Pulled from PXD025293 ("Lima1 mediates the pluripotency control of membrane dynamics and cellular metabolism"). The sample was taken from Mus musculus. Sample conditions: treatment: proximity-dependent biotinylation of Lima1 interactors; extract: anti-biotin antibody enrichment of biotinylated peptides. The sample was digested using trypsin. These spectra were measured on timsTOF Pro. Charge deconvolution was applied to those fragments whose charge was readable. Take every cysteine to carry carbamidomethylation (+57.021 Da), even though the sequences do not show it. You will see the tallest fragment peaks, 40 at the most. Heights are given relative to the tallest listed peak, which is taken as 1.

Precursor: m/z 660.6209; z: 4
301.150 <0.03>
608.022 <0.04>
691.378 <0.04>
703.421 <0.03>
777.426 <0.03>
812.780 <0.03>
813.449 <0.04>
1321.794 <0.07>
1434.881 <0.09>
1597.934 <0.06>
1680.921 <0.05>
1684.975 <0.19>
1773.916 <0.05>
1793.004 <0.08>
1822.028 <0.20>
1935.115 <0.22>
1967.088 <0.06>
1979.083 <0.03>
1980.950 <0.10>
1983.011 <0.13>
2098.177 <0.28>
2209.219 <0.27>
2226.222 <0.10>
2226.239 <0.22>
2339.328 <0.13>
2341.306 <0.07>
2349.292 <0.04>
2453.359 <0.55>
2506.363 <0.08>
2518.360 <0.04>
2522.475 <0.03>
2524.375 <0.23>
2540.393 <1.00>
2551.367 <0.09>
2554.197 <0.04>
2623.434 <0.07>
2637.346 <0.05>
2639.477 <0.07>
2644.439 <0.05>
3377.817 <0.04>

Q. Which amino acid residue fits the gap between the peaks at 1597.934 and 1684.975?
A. Measured gap 87.041 versus residue mass 87.032: a match to serine (S).

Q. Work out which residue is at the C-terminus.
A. Arginine (R)

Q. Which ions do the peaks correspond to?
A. 703.421 = y6, 1321.794 = y11, 1434.881 = y12, 1597.934 = y13, 1684.975 = y14, 1822.028 = y15, 1935.115 = y16, 2098.177 = y17, 2226.239 = y18, 2339.328 = y19, 2453.359 = y20, 2540.393 = y21, 301.150 = b3, 2209.219 = y18-17, 2639.477 = parent

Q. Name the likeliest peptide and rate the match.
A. VSNLQYLHSYLTYIKLSTAIRR
Confidence: 99%

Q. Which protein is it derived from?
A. Signal recognition particle subunit SRP68 (Srp68, Q8BMA6), residues 372 to 393.

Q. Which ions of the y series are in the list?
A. y6, y11, y12, y13, y14, y15, y16, y17, y18, y19, y20 and y21.